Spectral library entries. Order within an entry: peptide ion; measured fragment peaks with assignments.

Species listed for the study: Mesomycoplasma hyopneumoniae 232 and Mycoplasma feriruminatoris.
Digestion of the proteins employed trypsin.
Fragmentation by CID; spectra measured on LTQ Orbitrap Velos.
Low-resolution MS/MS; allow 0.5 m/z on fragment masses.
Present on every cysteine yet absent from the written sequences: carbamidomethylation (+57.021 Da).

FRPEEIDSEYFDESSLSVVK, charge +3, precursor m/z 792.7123
<pre>
432.27 | 25% (y4)
625.08 | 35%
632.38 | 33% (y6)
633.58 | 40% (b10(2+))
634.25 | 28%
637.27 | 36% (y11(2+))
659.43 | 26% (b5)
693.33 | 22% (y12-NH3(2+) or y12-H2O(2+))
707.44 | 48% (b11(2+))
719.45 | 49% (y7)
720.42 | 28% (y7 isotope)
721.61 | 27%
736.06 | 33%
736.83 | 31%
752.64 | 19%
756.70 | 26%
764.71 | 27% (b12(2+))
765.49 | 22%
829.55 | 29% (b13(2+))
848.46 | 35% (y8)
880.70 | 28%
934.44 | 20%
935.51 | 26%
936.58 | 39%
963.54 | 79% (y9)
964.50 | 43% (y9 isotope)
973.15 | 77% (b16(2+))
1007.57 | 19% (b17-H2O(2+))
1016.66 | 40% (b17(2+))
1017.55 | 22%
1048.28 | 19%
1049.41 | 21%
1057.30 | 35%
1066.23 | 35% (b18(2+))
1103.49 | 22% (b9)
1110.56 | 48% (y10)
1111.53 | 22% (y10 isotope)
1115.81 | 100% (b19(2+))
1116.55 | 31%
1266.58 | 23% (b10)
</pre>
Certainty: near certain

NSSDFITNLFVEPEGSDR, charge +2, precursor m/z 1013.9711
<pre>
434.15 | 9% (y4)
660.29 | 97% (y6)
661.29 | 25% (y6 isotope)
771.33 | 21% (y7-H2O)
772.27 | 7%
789.33 | 100% (y7)
790.34 | 30% (y7 isotope)
862.43 | 6% (b8-NH3)
888.44 | 47% (y8)
889.45 | 19% (y8 isotope)
911.60 | 15%
957.46 | 9%
958.42 | 9%
974.51 | 8% (b9-H2O)
975.44 | 22% (b9-NH3)
976.47 | 10% (b9-NH3 isotope)
1035.49 | 75% (y9)
1036.49 | 37% (y9 isotope)
1037.50 | 7%
1122.53 | 13% (b10-NH3)
1139.53 | 11% (b10)
1140.57 | 6% (b10 isotope)
1148.58 | 18% (y10)
1149.56 | 9% (y10 isotope)
1204.65 | 11%
1220.60 | 7% (b11-H2O)
1221.66 | 18% (b11-NH3)
1222.54 | 9% (b11-NH3 isotope)
1238.58 | 23% (b11)
1239.72 | 13% (b11 isotope)
1240.61 | 7%
1262.67 | 16% (y11)
1263.59 | 8% (y11 isotope)
1350.66 | 13% (b12-NH3)
1363.75 | 31% (y12)
1364.69 | 21% (y12 isotope)
1365.73 | 7%
1367.63 | 24% (b12)
1368.66 | 13% (b12 isotope)
1476.86 | 9% (y13)
</pre>
Certainty: near certain

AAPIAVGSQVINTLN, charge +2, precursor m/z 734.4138
<pre>
424.29 | 26% (b5)
523.31 | 78% (b6)
563.27 | 20%
599.41 | 19%
602.67 | 39%
611.69 | 54%
612.44 | 19%
617.60 | 18%
618.31 | 38%
619.54 | 20%
625.63 | 42%
626.45 | 26%
654.55 | 29%
655.48 | 30% (y6-H2O)
659.49 | 100%
668.49 | 90%
673.26 | 18%
689.39 | 25%
690.17 | 19%
695.56 | 69%
696.39 | 19%
697.70 | 18%
698.80 | 21%
700.43 | 18%
701.41 | 52%
702.14 | 26%
703.26 | 24%
791.77 | 19%
792.56 | 23%
795.59 | 20% (b9)
804.51 | 46%
891.67 | 22%
892.50 | 18%
894.59 | 35% (b10)
945.58 | 58% (y9)
951.49 | 19%
1007.63 | 44% (b11)
1027.75 | 26%
1115.71 | 38% (y11)
1222.71 | 28% (b13)
</pre>
Certainty: near certain

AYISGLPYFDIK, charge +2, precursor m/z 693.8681
<pre>
207.13 | 4% (a2)
235.02 | 8% (b2)
348.31 | 4% (b3)
435.21 | 7% (b4)
474.31 | 9% (b5-H2O)
492.25 | 10% (b5)
515.48 | 5%
561.60 | 4%
577.13 | 22% (y10(2+))
587.35 | 9% (b6-H2O)
605.36 | 32% (b6)
606.42 | 7% (b6 isotope)
607.36 | 5%
617.48 | 5%
632.21 | 4%
635.66 | 5%
636.64 | 4%
649.50 | 5%
656.11 | 4%
663.14 | 4%
665.51 | 6%
777.44 | 4%
778.53 | 7%
779.77 | 4%
782.49 | 100% (y6)
783.50 | 29% (y6 isotope)
797.74 | 8%
891.64 | 5%
895.60 | 8% (y7)
896.61 | 5% (y7 isotope)
897.79 | 6%
952.59 | 20% (y8)
953.69 | 6% (y8 isotope)
1012.74 | 5%
1028.85 | 4%
1029.72 | 5%
1039.62 | 34% (y9)
1040.62 | 18% (y9 isotope)
1127.72 | 4% (b10)
1152.67 | 11% (y10)
</pre>
Certainty: near certain